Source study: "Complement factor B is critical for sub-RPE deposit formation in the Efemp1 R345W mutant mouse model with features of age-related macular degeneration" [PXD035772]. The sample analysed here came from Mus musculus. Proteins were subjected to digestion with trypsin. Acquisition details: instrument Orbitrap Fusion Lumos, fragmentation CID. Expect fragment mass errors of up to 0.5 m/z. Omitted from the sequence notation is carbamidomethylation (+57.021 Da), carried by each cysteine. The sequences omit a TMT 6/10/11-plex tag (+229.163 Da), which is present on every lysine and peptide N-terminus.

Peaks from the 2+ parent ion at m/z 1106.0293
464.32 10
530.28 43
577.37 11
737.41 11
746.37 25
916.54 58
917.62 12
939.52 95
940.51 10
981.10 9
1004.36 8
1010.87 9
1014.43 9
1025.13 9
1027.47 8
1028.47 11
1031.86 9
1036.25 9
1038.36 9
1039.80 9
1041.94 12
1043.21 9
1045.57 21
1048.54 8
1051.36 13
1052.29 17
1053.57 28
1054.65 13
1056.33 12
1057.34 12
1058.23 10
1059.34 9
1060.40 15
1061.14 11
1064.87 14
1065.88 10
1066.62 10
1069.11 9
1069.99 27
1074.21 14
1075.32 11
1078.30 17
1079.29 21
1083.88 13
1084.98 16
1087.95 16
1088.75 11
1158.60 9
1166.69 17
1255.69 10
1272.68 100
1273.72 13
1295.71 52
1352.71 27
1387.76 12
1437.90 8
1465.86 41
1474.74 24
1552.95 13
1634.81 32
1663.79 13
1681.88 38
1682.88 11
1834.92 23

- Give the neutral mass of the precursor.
  2210.044 Da, which is the difference m/z − 1.00728 multiplied by 2.

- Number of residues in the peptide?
  Residue count: 18.

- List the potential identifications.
  FSLCSDNLEGISEGPSNR
Assignment confidence: 98%
Competing matches: none

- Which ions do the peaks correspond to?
  1272.68 is y12; 939.52 is b6; 916.54 is y9; 1295.71 is b9; 530.28 is y5; 1465.86 is b11; 1681.88 is b13; 1634.81 is y15; 1053.57 is b7; 1352.71 is b10; 746.37 is y7; 1474.74 is y14; 1834.92 is y17; 1045.57 is y10; 1166.69 is b8; 1054.65 is b7 isotope; 1552.95 is b12; 1663.79 is b13-H2O; 1273.72 is y12 isotope; 1387.76 is y13; 917.62 is y9 isotope; 737.41 is b4; 577.37 is b3; 1682.88 is b13 isotope; 940.51 is b6 isotope; 1255.69 is y12-NH3; 464.32 is b2; 1158.60 is y11

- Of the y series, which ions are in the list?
  y5, y7, y9, y10, y11, y12, y13, y14, y15 and y17.

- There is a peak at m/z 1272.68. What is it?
  That's y12 at m/z 1272.68, in other words the last 12 residues (NLEGISEGPSNR), charge 1+.

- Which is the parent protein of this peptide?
  GTPase-activating protein and VPS9 domain-containing protein 1 (Gapvd1, Q6PAR5), residues 565 to 582.

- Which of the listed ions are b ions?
  b2, b3, b4, b6, b7, b8, b9, b10, b11, b12 and b13.